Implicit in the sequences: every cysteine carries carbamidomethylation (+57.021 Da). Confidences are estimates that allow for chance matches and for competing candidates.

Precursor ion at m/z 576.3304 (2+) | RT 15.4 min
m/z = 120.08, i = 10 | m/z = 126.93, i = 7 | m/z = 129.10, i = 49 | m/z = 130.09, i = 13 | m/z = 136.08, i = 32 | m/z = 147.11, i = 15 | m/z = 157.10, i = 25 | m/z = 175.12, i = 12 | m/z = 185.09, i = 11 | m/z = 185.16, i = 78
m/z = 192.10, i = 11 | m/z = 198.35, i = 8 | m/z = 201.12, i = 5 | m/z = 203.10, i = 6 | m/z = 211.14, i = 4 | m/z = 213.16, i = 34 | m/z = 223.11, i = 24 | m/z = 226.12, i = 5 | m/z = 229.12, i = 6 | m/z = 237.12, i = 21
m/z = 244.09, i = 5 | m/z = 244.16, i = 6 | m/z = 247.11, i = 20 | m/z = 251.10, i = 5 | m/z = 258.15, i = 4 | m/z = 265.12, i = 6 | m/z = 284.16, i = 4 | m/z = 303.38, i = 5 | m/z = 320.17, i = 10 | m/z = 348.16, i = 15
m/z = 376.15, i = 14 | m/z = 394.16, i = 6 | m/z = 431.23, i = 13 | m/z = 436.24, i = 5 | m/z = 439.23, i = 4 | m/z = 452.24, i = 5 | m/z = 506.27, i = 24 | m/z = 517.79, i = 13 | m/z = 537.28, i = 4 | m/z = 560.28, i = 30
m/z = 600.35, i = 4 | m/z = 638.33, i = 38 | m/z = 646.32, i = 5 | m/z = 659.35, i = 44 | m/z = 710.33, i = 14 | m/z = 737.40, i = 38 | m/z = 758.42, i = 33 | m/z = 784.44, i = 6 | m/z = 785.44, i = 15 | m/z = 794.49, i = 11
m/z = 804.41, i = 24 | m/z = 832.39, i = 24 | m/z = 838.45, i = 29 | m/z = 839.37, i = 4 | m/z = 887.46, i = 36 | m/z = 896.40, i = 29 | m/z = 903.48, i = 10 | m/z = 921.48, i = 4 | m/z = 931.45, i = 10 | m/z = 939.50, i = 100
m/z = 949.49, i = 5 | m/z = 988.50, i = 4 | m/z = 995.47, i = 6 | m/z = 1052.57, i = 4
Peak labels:
y1 +K 147.11
y4 +TST 436.24
y5 +T 537.28
y6 +T 638.33
y7 +V 737.40
y8 +T 838.45
y9 +T 939.50
y10 +L 1052.57
b2 +VL 213.16
y1-H2O 129.10
y1-NH3 130.09
y9-H2O 921.48
y10-H2O^2+ 517.79
a2 185.16
Best match: VLTTVTTTSTK
Estimated confidence: high
Close rivals: none
Calculated mass: 1150.6445 Da
Error: +1.5 ppm
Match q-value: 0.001
Protein match: Uncharacterized protein (AWC38_SpisGene9744, A0A2B4S6T4)
Species: Stylophora pistillata
Observed mass: 1150.646 Da
Order not fixed by the main ion series: T8-T10

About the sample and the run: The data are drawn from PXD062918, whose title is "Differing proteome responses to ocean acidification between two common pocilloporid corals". Sample organism: Stylophora pistillata. Experimental condition: material: whole body tissue; treatment: seawater pCO2 ~940 ppm; time: 62 days; medium: seawater at 28 C; method: Q Exactive HF, label-free. The proteins underwent trypsin digestion. Fragmentation | HCD.